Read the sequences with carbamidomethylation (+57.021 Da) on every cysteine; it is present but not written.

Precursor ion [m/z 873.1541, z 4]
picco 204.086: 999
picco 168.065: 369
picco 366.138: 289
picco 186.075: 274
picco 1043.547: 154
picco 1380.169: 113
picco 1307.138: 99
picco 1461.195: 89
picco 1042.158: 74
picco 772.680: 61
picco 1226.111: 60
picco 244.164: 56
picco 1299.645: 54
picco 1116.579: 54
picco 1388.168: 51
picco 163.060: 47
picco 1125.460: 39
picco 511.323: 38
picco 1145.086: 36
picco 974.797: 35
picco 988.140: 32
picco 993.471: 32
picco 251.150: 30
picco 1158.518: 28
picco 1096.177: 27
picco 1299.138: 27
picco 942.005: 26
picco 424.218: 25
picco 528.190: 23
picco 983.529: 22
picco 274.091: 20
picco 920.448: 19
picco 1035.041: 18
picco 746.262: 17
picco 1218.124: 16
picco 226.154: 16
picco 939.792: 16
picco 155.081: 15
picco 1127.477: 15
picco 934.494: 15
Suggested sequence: no peptide assigned

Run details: The peptides result from digestion with trypsin. Fragmentation type: HCD.